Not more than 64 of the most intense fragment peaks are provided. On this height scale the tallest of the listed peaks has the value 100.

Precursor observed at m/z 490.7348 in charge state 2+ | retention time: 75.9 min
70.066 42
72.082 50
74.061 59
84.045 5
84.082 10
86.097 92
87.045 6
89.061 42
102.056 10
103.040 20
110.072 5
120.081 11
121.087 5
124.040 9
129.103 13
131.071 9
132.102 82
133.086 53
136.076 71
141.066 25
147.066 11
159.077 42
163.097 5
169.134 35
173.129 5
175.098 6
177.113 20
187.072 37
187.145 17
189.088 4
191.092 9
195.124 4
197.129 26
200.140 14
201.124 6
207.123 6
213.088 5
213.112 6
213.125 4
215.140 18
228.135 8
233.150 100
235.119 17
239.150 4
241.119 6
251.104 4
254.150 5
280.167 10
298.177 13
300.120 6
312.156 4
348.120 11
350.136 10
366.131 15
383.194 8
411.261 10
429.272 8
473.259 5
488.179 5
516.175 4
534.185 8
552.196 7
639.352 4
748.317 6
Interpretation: GEYSDPVTL (99%)
Mods: none | Elemental formula: C43H65N9O17 | Monoisotopic mass: 979.4498 Da | Share of listed intensity explained: 68% | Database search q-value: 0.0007 | Protein: FSD1-like protein (FSD1L, Q9BXM9) | Measured neutral mass: 979.455 Da | Stretches of unproven order: G1-E2, S4-D5, P6-V7
Marked peaks: {"immonium P": 70.066, "immonium V": 72.082, "immonium T": 74.061, "immonium E-H2O": 84.045, "immonium L/I": 86.097, "immonium E": 102.056, "y1": 132.102, "immonium Y": 136.076, "a2": 159.077, "internal-PV-CO": 169.134, "internal-VT-CO": 173.129, "b2": 187.072, "internal-PV": 197.129, "internal-VT": 201.124, "internal-DP": 213.088, "y2-H2O": 215.140, "y2": 233.150, "internal-YS": 251.104, "internal-PVT-H2O": 280.167, "internal-PVT": 298.177, "internal-SDP": 300.120, "internal-DPV": 312.156, "internal-YSD-H2O": 348.120, "b3": 350.136, "internal-YSD": 366.131, "y4-H2O": 411.261, "y4": 429.272, "b5-H2O": 534.185, "b5": 552.196, "b7": 748.317}

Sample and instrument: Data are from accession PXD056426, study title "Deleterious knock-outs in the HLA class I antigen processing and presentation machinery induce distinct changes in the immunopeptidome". Biological source: Homo sapiens. The study examines how knocking out single genes of the HLA class I antigen processing and presentation machinery (B2M, TAP1, TAP2, TAPBP, IRF2, PDIA3, ERAP1, GANAB, SPPL3, CANX, CALR) in isogenic HAP1 cells changes the presented immunopeptidome compared with wild type cells. Three biological replicates per clone were immunoprecipitated for HLA-I peptides and measured by DDA and DIA, alongside shotgun proteomics. Sample details: strain: HAP1; material: cultured cells; extract: HLA class I immunopeptides (W6/32 immunoprecipitation). The peptides were not produced by a protease digestion step. The instrument was Q Exactive HF, and the fragmentation method was HCD.